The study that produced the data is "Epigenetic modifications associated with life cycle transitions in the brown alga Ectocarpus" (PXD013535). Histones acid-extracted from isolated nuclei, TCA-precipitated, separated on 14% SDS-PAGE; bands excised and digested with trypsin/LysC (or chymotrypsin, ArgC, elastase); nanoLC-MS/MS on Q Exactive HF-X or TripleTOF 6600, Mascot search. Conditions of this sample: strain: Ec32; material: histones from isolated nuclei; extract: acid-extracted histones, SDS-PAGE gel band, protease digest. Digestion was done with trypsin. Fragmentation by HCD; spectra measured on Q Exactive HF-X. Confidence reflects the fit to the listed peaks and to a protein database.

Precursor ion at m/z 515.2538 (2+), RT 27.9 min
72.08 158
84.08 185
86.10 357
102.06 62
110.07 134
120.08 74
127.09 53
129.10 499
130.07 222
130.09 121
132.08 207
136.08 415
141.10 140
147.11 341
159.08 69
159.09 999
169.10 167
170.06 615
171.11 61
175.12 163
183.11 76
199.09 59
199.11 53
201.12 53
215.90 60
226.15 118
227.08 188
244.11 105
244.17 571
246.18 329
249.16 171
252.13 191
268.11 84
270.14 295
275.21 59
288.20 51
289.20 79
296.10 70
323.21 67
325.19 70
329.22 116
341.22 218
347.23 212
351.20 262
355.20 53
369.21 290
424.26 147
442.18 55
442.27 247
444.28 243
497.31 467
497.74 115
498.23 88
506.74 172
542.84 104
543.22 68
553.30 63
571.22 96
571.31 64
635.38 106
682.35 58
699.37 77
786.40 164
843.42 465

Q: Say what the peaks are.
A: 84.08 [imm K-NH3]; 102.06 [imm E]; 129.10 [y1-H2O]; 130.09 [y1-NH3]; 147.11 [y1]; 159.09 [imm W]; 226.15 [y2-H2O]; 244.11 [b2]; 244.17 [y2]; 424.26 [y4-H2O]; 442.18 [b4-NH3]; 442.27 [y4]; 506.74 [prec-NH3++]; 553.30 [y5-H2O]; 571.22 [b5-NH3]; 571.31 [y5]; 699.37 [y6]; 786.40 [y7]; 843.42 [y8]

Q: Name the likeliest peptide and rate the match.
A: WGSQEPTPK
Match confidence: high, 99%
Alternatives: none found

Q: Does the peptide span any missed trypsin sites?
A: Zero.

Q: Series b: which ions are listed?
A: b2.

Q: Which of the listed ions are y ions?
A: y1, y2, y4, y5, y6, y7 and y8.